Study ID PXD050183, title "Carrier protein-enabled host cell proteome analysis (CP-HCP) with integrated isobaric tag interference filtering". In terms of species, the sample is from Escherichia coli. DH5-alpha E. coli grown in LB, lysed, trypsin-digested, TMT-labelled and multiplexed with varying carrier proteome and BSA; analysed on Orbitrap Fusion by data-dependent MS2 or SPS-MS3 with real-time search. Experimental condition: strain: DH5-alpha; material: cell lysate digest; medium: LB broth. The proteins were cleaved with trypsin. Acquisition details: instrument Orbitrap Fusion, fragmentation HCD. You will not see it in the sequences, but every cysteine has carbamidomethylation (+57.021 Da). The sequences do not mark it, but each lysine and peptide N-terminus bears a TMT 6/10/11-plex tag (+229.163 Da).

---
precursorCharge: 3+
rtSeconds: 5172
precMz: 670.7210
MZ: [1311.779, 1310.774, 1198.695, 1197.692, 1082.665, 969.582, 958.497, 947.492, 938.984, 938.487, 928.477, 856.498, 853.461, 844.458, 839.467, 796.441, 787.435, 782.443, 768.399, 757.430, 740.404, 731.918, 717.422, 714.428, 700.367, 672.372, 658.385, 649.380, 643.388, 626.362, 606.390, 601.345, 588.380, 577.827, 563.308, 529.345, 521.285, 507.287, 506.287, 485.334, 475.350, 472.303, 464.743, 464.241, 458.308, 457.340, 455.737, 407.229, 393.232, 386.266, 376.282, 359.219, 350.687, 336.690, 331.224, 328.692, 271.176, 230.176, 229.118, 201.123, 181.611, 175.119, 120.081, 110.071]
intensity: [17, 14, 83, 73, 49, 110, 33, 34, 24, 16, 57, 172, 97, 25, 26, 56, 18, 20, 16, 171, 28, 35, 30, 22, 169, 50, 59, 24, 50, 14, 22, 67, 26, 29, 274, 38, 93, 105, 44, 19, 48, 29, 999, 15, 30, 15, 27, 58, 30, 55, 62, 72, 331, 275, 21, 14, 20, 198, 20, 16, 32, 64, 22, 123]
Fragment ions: 175.119 y1 +R, 458.308 y4 +GLI, 529.345 y5 +A, 643.388 y6 +N, 757.430 y7 +N, 856.498 y8 +V, 969.582 y9 +L, 1082.665 y10 +I, 1197.692 y11 +D, 1310.774 y12 +I, 359.219 b1 +E, 506.287 b2 +F, 563.308 b3 +G, 700.367 b4 +H, 350.687 b4 2+, 407.229 b5 2+ +I, 928.477 b6 +D, 464.743 b6 2+, 521.285 b7 2+ +I, 577.827 b8 2+ +L, 271.176 y2-NH3, 626.362 y6-NH3, 740.404 y7-NH3, 839.467 y8-NH3, 455.737 b6-H2O 2+, 768.399 b12-NH3 2+, 796.441 b13-H2O 2+, 853.461 b14-NH3 2+, 331.224 a1, 672.372 a4, 201.123 int(ID-CO), 229.118 int(ID), 110.071 H immonium, 120.081 F immonium, 1198.695 y11 13C, 1311.779 y12 13C
Ranked matches: {"EFGHIDILVNNAGLIR": "99%"}
Mods: only the fixed ones
Chemical formula: C88[13C]4H149N24[15N]O25
Intensity explained: 72%
Bond coverage: 13 of 15
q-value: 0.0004
Protein match: 2-dehydro-3-deoxy-D-gluconate 5-dehydrogenase (kduD, P37769)
Position in protein: 82-97
Species: Escherichia coli
Neutral mass: 2009.141 Da
Peptide ends: one end was not made by the enzyme